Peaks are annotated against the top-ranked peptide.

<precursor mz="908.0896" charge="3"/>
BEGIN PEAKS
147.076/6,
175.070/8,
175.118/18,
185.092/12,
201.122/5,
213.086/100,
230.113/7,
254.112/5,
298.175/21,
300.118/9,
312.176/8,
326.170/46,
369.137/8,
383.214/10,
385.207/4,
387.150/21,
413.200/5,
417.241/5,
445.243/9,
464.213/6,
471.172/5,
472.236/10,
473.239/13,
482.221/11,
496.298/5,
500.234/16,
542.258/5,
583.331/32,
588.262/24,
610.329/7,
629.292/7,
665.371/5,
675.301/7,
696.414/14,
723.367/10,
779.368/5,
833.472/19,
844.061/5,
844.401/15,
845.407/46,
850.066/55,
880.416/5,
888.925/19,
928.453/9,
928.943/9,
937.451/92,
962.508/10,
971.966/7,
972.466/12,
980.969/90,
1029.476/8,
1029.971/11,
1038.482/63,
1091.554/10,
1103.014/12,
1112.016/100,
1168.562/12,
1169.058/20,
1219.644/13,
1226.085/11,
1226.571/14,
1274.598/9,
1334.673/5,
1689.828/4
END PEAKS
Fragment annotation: 175.118 (y1), 312.176 (y2), 383.214 (y3), 496.298 (y4), 583.331 (y5), 696.414 (y6), 833.472 (y7), 417.241 (y7^2+), 962.508 (y8), 1091.554 (y9), 1219.644 (y10), 610.329 (y10^2+), 1334.673 (y11), 1689.828 (y14), 845.407 (y14^2+), 888.925 (y15^2+), 937.451 (y16^2+), 980.969 (y17^2+), 1038.482 (y18^2+), 1112.016 (y19^2+), 1168.562 (y20^2+), 1226.085 (y21^2+), 850.066 (y22^3+), 175.070 (b2), 387.150 (b4), 500.234 (b5), 723.367 (y12-H2O^2+), 880.416 (y15-NH3^2+), 928.453 (y16-H2O^2+), 928.943 (y16-NH3^2+), 971.966 (y17-H2O^2+), 972.466 (y17-NH3^2+), 1029.476 (y18-H2O^2+), 1029.971 (y18-NH3^2+), 1103.014 (y19-H2O^2+), 254.112 (b3-H2O), 369.137 (b4-H2O), 482.221 (b5-H2O), 629.292 (b6-H2O), 147.076 (a2), 472.236 (a5), 185.092 (SP internal), 201.122 (IS internal), 213.086 (PD internal), 300.118 (SPD internal), 326.170 (PDI internal), 413.200 (SPDI internal), 471.172 (PEED internal), 473.239 (PDIF internal), 588.262 (PDIFD internal), 675.301 (PDIFDS internal), 1169.058 (y20^2+ 13C)
Top candidate: SSPDIFDSPSPEEDKEEHISLAHR
Confidence: firm, 99%
Modified residues: none; Molecular formula: C116H176N32O44; Precursor error: -1.8 ppm; Intensity explained: 91%; Bond coverage: 20 of 23; From protein: SH3 domain-containing kinase-binding protein 1 (SH3KBP1, Q96B97); Organism: Homo sapiens; Measured neutral mass: 2721.247 Da

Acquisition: This one is from Homo sapiens. Ions fragmented via HCD.